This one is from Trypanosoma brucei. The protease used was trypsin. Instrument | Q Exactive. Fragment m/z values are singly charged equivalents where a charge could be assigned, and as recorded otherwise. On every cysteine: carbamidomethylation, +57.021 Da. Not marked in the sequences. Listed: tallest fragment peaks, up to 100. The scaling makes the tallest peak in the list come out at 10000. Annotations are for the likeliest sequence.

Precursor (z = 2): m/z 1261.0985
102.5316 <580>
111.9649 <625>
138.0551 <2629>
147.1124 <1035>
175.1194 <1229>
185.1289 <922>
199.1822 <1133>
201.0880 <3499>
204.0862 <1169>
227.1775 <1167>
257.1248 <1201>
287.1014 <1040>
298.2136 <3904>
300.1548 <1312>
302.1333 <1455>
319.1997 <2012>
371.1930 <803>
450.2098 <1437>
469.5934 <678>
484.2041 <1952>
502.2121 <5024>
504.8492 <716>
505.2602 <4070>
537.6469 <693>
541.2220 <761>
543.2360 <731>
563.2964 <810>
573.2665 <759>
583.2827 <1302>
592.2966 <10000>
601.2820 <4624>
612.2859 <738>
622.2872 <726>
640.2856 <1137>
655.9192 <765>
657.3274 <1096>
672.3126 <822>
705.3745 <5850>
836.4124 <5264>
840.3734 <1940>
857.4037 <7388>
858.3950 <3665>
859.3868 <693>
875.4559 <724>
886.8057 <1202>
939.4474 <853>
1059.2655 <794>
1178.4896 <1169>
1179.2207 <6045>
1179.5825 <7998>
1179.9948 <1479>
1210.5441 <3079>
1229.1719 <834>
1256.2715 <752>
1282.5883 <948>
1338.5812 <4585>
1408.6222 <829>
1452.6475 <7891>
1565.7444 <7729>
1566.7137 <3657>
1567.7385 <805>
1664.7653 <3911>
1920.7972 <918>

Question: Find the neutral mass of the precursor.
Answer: Take the m/z, subtract 1.00728, multiply what remains by 2, and you get 2520.182 Da.

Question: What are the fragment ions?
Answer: y(6) 592.30; y(14) 1452.65; y(15) 1565.74; b(9) 857.40; y(7) 705.37; y(8) 836.41; b(5) 502.21; b(6) 601.28; y(13) 1338.58; y(5) 505.26; y(16) 1664.77; b(2) 201.09; y(11) 1210.54; y(3) 319.20; b(5)-18 484.20; b(9)-17 840.37; internal VSD 302.13; b(3) 300.15; b(6)-18 583.28; internal ANA 257.12; y(1) 147.11; b(10)-17 939.45; b(7) 672.31

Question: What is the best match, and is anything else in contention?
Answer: AEVSDVANAVLNGADCVMLSGETAK
How sure: 99%